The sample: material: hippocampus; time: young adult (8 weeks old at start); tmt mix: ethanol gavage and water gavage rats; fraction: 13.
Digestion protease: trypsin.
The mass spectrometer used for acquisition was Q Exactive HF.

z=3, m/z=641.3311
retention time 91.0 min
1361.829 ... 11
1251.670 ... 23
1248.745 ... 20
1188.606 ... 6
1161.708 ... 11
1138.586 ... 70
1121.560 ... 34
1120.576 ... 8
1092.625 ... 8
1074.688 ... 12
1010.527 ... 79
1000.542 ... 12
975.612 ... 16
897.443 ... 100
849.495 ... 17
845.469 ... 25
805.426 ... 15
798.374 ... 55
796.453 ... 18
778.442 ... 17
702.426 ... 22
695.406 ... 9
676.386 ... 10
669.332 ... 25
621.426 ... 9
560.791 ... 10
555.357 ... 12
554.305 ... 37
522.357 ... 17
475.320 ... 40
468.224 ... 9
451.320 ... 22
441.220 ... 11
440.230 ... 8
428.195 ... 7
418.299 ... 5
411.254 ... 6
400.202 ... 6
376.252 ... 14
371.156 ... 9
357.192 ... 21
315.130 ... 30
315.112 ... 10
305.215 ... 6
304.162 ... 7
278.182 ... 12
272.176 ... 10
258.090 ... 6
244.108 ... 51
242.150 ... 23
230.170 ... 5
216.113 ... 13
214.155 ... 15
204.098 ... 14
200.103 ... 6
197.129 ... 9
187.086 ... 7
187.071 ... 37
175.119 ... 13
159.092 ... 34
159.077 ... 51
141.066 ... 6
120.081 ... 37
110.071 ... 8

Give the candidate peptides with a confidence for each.
DAQIGWIQIVEDLHER
Match confidence: 0.99

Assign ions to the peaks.
897.44 [y7] | 1010.53 [y8] | 1138.59 [y9] | 798.37 [y6] | 244.11 [GW internal] | 159.08 [a2] | 187.07 [b2] | 554.31 [y4] | 1121.56 [y9-NH3] | 159.09 [Imm-W] | 315.13 [b3] | 669.33 [y5] | 242.15 [QI internal] | 1251.67 [y10] | 357.19 [IGW internal] | 214.16 [QI-CO internal] | 175.12 [y1] | 216.11 [GW-CO internal] | 441.22 [y3] | 560.79 [y9-H2O 2+] | 110.07 [Imm-H] | 1120.58 [y9-H2O] | 304.16 [y2] | 200.10 [AQ internal]

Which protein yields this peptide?
Rab3 GTPase-activating protein non-catalytic subunit (Rab3gap2, Q5U1Z0), residues 425 to 440; number of other genes with the same peptide: 1.